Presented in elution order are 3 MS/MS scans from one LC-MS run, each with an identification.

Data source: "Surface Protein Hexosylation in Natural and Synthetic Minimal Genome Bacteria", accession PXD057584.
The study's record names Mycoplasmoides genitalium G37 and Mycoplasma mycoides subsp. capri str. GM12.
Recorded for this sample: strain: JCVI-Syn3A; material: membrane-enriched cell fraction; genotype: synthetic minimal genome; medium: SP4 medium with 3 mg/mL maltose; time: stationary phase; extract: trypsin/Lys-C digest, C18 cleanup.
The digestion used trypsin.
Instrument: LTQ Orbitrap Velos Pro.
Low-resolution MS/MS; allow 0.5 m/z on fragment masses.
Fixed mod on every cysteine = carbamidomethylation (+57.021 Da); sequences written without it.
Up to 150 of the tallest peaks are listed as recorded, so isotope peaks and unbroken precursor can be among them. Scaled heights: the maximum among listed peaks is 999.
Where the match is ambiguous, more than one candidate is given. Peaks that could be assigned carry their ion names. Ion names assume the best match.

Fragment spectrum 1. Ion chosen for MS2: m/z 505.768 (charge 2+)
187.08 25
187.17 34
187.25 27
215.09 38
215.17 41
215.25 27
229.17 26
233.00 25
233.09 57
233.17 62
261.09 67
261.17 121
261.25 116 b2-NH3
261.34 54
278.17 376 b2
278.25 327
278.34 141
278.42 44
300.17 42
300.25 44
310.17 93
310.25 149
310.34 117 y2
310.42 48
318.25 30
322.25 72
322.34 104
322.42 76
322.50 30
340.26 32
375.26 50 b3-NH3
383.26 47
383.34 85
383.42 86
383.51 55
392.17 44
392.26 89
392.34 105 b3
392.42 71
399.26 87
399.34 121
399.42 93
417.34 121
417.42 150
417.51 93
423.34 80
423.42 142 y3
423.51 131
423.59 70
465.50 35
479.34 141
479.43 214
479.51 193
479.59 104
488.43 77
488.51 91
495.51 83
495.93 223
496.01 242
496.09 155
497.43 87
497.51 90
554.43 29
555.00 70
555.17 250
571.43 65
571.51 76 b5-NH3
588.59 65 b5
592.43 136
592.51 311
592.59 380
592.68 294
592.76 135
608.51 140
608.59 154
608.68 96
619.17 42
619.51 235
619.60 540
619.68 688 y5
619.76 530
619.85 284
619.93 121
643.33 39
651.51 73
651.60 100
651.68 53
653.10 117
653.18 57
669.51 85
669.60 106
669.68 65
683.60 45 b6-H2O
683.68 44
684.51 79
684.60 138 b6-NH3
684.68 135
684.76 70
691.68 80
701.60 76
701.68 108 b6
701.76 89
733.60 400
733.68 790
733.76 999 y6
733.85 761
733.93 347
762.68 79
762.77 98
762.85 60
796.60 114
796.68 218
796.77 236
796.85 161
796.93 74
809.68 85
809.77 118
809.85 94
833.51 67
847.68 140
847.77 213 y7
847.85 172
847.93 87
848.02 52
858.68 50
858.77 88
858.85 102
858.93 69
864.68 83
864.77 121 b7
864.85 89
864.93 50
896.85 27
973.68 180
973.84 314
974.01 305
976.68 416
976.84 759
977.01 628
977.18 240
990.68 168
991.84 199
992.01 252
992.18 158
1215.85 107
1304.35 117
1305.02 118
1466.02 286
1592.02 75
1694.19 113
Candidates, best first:
* YNNPVLYK (90%)
Calculated mass: 1009.5233 Da
Intensity explained: 15%
Observed mass: 1009.521 Da

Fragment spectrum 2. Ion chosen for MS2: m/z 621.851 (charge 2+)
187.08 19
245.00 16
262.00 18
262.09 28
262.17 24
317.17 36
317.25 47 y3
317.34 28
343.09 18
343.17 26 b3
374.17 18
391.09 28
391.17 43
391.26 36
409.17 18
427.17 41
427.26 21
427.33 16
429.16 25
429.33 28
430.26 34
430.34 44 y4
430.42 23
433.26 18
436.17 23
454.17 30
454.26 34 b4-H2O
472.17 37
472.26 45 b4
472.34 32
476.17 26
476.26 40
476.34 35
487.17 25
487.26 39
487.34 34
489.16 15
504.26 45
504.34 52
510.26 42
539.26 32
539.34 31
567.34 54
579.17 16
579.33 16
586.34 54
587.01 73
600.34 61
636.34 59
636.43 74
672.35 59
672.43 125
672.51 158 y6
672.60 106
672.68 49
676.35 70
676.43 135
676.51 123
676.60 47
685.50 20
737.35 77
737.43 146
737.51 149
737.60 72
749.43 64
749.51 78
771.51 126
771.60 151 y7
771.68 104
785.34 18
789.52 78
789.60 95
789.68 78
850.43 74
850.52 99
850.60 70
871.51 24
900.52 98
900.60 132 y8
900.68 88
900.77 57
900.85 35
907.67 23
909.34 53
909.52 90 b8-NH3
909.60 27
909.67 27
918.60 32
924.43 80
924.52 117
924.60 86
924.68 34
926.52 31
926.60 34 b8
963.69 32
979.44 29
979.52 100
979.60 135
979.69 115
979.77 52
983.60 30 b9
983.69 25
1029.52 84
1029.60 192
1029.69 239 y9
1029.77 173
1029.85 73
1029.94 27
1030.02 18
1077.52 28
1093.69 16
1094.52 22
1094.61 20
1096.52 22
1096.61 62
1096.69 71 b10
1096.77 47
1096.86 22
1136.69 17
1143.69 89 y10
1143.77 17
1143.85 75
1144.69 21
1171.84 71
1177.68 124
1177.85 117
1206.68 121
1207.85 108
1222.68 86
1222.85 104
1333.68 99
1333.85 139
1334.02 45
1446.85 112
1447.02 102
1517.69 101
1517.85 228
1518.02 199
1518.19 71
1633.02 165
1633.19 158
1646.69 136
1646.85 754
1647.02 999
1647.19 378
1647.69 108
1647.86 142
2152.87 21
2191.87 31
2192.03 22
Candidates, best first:
* VNEEVEIIGLK (90%)
Calculated mass: 1241.6867 Da
Intensity explained: 10%
Observed mass: 1241.687 Da

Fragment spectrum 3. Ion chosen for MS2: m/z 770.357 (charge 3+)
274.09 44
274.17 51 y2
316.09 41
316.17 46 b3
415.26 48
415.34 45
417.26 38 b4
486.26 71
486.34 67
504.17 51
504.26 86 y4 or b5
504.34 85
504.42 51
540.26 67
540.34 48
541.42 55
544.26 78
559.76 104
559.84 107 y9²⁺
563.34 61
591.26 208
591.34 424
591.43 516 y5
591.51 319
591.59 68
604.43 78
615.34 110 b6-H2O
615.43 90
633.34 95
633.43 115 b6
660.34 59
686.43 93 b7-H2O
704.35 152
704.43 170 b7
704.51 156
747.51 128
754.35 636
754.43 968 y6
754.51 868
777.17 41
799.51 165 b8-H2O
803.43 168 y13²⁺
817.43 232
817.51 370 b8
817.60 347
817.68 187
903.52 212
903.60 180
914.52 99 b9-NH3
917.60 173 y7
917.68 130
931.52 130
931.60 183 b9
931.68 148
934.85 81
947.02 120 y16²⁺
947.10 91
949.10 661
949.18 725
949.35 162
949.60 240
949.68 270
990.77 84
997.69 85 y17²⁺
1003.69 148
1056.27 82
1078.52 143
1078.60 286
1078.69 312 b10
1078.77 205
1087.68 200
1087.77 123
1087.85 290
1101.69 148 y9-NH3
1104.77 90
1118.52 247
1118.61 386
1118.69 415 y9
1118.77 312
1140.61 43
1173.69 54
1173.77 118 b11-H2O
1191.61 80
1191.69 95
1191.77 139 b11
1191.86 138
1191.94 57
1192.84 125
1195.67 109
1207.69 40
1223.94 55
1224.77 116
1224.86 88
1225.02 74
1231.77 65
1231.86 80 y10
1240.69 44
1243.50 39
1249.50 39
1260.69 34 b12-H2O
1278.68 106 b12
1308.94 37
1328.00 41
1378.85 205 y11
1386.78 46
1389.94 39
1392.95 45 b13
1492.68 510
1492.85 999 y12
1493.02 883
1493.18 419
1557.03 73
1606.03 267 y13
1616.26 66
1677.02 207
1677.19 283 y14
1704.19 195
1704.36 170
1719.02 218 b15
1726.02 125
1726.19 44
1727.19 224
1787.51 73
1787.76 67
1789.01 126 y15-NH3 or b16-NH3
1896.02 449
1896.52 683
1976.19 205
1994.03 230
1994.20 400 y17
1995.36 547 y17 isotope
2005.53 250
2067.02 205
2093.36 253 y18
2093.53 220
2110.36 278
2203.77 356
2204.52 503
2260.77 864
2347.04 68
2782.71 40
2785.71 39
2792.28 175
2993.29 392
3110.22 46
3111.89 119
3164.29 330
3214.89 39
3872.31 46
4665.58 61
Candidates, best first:
* SEVTSEAINFISNYYSDDVR (99%)
Calculated mass: 2308.0495 Da
Intensity explained: 29%
Observed mass: 2308.049 Da